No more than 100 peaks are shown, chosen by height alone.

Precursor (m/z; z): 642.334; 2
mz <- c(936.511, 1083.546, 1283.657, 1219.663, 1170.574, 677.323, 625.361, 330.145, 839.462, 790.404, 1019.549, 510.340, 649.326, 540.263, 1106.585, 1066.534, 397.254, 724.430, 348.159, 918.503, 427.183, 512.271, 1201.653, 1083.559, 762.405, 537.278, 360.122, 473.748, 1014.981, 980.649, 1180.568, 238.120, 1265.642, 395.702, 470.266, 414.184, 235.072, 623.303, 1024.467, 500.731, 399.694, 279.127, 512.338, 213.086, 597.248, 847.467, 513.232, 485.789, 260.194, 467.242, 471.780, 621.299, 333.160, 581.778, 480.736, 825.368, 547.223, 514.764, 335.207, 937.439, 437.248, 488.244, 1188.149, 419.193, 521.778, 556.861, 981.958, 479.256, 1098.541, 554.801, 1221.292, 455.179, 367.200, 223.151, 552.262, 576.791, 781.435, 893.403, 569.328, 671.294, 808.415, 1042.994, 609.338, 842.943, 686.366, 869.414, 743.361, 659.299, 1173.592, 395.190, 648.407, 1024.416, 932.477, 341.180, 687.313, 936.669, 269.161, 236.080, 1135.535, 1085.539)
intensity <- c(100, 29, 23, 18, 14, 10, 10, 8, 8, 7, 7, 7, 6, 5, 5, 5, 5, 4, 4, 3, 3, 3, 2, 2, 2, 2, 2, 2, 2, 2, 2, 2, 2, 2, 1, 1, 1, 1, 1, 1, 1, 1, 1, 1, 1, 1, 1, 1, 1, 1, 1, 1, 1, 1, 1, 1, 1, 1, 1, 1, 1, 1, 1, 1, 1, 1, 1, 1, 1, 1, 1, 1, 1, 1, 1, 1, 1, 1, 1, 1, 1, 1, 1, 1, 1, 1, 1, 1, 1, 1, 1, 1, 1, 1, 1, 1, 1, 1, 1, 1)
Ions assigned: {"936.511": "y8", "1083.546": "y9", "1283.657": "parent", "1170.574": "y10", "677.323": "PDVDLH internal", "625.361": "y5", "330.145": "b3-H2O", "839.462": "y7", "1019.549": "y9-CH4SO", "510.340": "y4", "540.263": "PDVDL internal", "1106.585": "y10-CH4SO", "1066.534": "y9-NH3", "397.254": "y3", "724.430": "y6", "348.159": "b3", "918.503": "y8-H2O", "427.183": "PDVD internal", "360.122": "M[Oxidation]PD internal", "235.072": "SM[Oxidation] internal", "1024.467": "b9", "213.086": "PD internal", "260.194": "y2", "479.256": "DLHI internal", "576.791": "y10-H2O(2+)", "869.414": "b8-H2O", "659.299": "b6"}
Candidate peptides:
1) ISM[Oxidation]PDVDLHIK (uncertain)
2) ISM[Oxidation]PDVDLHLK (uncertain)
Observed mass: 1282.653 Da

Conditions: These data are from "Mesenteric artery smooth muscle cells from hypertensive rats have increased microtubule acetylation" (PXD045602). The sample was taken from Rattus norvegicus. Experimental condition: material: mesenteric artery; extract: anti-acetylated tubulin immunoprecipitation, trypsin and Glu-C digest. enzyme=trypsin. Measurements were performed with timsTOF Pro as the instrument. Multiply charged fragments may be listed at their singly charged m/z, since the data were charge-deconvoluted.